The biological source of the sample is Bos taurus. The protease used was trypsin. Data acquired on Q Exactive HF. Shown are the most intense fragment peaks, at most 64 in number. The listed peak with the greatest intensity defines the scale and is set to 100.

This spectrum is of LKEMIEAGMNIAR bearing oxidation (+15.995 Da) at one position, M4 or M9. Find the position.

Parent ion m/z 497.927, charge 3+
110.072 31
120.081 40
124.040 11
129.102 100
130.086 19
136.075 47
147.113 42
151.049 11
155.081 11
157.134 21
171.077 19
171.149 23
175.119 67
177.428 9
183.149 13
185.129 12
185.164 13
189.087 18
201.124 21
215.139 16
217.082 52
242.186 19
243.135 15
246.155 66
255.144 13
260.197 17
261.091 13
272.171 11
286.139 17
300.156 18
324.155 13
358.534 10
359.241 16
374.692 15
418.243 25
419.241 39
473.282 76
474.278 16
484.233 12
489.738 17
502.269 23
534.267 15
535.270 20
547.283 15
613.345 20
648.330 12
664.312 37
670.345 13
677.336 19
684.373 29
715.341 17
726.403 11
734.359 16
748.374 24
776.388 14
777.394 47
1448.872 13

The site of modification is M9; the peptide is LKEMIEAGM(+15.99)NIAR. Checked against b4 at 502.269, y6 at 677.336 and y7 at 748.374: M9 fits, no fit for M4.

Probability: 0.99
Assigned peaks:
- 175.12: y1
- 242.19: b2
- 246.16: y2
- 359.24: y3
- 374.69: y7^2
- 473.28: y4
- 502.27: b4
- 613.35: y6-CH4SO
- 677.34: y6
- 684.37: y7-CH4SO
- 748.37: y7